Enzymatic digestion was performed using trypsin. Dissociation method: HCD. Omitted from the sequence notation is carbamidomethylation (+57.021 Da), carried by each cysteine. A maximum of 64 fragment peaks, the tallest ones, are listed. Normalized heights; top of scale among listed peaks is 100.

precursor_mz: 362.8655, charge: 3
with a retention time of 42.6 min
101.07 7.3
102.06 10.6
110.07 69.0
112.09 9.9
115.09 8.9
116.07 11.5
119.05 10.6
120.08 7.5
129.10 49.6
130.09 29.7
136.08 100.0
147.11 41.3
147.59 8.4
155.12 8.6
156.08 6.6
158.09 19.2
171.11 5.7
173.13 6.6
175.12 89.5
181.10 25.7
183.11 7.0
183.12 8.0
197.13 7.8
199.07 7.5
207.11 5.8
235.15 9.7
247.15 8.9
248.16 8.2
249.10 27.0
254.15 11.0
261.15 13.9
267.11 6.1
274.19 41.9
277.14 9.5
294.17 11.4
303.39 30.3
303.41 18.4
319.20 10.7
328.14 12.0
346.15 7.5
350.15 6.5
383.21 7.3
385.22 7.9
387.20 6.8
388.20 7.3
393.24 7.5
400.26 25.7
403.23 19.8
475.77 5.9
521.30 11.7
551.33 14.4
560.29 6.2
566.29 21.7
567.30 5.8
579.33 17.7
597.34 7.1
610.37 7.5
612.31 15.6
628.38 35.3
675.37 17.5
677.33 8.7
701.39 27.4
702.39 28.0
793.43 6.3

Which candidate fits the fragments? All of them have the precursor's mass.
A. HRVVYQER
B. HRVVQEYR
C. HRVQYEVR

Option C: HRVQYEVR.

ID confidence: secure
Interpreted peaks: 101.07 (immonium Q) | 102.06 (immonium E) | 110.07 (immonium H) | 112.09 (immonium R-NH3) | 136.08 (immonium Y) | 147.59 (b(2)^2+) | 158.09 (y(1)-NH3) | 175.12 (y(1)) | 261.15 (b(4)^2+) | 274.19 (y(2)) | 277.14 (b(2)-NH3) | 294.17 (b(2)) | 385.22 (y(3)-H2O) | 393.24 (b(3)) | 403.23 (y(3)) | 521.30 (b(4)) | 566.29 (y(4)) | 677.33 (y(5)-NH3) | 793.43 (y(6))